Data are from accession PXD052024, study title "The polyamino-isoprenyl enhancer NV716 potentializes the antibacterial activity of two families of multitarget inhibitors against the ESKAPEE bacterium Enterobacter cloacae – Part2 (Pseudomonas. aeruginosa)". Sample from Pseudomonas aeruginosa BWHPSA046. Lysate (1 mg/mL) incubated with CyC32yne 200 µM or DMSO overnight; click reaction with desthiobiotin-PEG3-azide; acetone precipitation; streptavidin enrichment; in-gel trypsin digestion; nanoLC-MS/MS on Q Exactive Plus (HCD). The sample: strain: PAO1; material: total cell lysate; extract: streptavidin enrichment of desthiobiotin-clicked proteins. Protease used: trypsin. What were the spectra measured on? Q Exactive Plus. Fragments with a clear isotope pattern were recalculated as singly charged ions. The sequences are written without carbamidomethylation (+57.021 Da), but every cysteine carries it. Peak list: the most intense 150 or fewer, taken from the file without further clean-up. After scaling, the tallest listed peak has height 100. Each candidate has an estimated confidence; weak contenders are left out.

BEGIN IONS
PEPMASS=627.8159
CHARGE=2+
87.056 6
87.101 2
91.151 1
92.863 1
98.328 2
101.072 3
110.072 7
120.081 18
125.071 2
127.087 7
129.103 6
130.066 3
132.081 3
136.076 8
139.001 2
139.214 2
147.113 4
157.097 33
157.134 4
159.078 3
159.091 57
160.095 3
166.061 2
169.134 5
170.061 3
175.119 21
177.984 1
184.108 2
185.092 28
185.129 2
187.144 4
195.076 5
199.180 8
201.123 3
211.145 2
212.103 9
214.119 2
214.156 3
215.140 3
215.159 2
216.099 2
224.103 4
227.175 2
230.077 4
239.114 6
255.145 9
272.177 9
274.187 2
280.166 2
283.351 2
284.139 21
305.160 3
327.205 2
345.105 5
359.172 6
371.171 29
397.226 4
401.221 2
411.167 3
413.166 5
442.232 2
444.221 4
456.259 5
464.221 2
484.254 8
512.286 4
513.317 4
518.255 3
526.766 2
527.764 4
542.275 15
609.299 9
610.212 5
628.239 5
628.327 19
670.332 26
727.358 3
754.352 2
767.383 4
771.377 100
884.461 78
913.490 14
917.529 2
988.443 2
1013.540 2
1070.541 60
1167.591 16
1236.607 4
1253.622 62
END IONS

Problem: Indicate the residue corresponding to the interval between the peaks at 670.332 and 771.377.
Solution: gap=101.045; residue=threonine (T); residue mass=101.048

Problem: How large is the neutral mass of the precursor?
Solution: Computed: 1253.617 Da. Method: (m/z − 1.00728) × 2.

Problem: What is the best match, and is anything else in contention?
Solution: SPWLTQGYFR - 0.99

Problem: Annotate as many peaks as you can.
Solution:
101.07 → Imm-Q
120.08 → Imm-F
136.08 → Imm-Y
157.10 → a2
159.09 → Imm-W
160.10 → Imm-W M+1
175.12 → y1
185.09 → b2
187.14 → int LT-CO
215.14 → int LT
284.14 → int PW
305.16 → y2-NH3
371.17 → b3
397.23 → int PWL
456.26 → a4
484.25 → b4
526.77 → y8-H2O^2+
542.28 → y4
670.33 → y5
754.35 → y6-NH3
771.38 → y6
884.46 → y7
1070.54 → y8
1167.59 → y9

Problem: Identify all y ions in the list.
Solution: y1, y4, y5, y6, y7, y8 and y9.

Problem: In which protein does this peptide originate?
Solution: Fatty acid--CoA ligase (CAZ10_29620, A0A0C7D2K4), residues 398 to 407 (shared; other genes: 5).

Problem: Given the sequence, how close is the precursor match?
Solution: The calculated m/z is 627.8169, so the error is -1.6 ppm.